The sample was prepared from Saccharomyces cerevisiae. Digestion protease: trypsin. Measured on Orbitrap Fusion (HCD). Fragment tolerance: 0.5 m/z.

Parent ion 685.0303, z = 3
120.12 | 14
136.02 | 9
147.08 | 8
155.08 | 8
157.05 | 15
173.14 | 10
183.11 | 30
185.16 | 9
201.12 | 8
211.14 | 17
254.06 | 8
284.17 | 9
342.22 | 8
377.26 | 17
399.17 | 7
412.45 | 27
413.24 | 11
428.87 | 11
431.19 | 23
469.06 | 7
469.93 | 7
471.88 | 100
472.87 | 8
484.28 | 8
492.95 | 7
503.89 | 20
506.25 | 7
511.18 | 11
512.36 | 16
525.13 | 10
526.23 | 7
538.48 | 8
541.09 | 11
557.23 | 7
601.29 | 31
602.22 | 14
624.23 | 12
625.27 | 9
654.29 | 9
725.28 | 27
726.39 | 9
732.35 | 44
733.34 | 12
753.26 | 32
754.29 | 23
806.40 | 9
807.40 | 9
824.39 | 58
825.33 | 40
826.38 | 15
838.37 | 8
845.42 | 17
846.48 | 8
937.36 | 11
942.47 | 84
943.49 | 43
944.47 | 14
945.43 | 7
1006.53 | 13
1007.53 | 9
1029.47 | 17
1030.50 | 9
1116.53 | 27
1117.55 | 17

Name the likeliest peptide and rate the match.
1) VPANEIEAISSPLMGIFEK(+8), 99%

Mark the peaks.
m/z 471.88: y8^2
m/z 942.47: y8
m/z 824.39: b8
m/z 732.35: y6
m/z 943.49: y8 iso1
m/z 825.33: b8 iso1
m/z 753.26: b7
m/z 601.29: y5
m/z 1116.53: y10
m/z 431.19: y3
m/z 503.89: b10-18^2
m/z 377.26: b7^2
m/z 845.42: y7
m/z 1117.55: y10 iso1
m/z 1029.47: y9
m/z 120.12: imm F
m/z 602.22: y5 iso1
m/z 624.23: b6
m/z 733.34: y6 iso1
m/z 511.18: b5
m/z 937.36: b9
m/z 806.40: b8-18
m/z 284.17: y2
m/z 1030.50: y9 iso1
m/z 846.48: y7 iso1
m/z 155.08: y1
m/z 506.25: y9-18^2
m/z 469.06: b9^2